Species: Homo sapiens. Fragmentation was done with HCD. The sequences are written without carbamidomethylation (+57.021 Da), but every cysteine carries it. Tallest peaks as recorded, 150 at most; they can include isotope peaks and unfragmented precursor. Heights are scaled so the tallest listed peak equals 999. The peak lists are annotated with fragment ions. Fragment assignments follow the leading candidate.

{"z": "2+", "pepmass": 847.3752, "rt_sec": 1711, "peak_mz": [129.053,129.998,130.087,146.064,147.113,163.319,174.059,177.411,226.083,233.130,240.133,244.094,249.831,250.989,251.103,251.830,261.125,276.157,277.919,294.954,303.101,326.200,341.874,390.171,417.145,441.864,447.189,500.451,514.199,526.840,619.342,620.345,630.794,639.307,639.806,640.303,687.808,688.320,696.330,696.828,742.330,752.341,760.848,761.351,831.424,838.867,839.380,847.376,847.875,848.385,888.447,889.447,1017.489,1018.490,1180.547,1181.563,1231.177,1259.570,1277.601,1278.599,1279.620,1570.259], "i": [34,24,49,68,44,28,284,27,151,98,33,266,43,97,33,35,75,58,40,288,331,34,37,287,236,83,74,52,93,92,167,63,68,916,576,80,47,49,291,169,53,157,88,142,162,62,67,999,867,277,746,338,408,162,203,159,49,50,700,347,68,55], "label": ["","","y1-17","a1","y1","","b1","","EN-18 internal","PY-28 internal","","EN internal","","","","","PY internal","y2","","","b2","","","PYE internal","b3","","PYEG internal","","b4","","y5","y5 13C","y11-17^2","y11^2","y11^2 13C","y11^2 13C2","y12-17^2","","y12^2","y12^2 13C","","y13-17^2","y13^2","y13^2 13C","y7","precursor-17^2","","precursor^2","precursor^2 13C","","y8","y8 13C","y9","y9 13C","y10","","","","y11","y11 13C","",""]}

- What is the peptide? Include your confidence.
  [+42.0106]-MENPYEGPDSQKEK
Certainty: 99%
Close rivals: nothing close

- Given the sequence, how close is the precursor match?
  Calculated m/z 847.3723 implies an error of +3.4 ppm.

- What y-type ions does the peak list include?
  y1, y2, y5, y7, y8, y9, y10, y11, y12 and y13.

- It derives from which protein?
  Sister chromatid cohesion protein DCC1 (DSCC1, Q9BVC3), residues 143 to 156.